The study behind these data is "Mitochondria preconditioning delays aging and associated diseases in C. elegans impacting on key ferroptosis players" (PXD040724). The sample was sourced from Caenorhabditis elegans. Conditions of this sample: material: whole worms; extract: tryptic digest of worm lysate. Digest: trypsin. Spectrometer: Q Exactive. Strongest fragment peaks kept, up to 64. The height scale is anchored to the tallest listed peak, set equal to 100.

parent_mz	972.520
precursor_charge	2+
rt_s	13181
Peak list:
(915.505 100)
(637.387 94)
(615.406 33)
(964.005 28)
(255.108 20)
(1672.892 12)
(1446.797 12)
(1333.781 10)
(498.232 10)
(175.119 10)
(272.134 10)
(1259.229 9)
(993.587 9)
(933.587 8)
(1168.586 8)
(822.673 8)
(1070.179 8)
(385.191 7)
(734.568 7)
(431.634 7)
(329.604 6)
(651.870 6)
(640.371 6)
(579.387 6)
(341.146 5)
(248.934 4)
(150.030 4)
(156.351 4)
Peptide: DRPENPIEFLANFLLR (fairly confident)
Elemental formula: C89H138N24O25
Theoretical neutral mass: 1943.0265 Da
Matched intensity: 26%
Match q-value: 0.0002
Order taken from the database: D1-R2, P3-E4, N5-E8, F9-L15
Peak labels: 175.119 [y1] | 255.108 [b2-NH3] | 272.134 [b2] | 341.146 [internal PEN] | 498.232 [b4] | 964.005 [precursor-NH3++] | 993.587 [y8] | 1446.797 [y12] | 1672.892 [y14]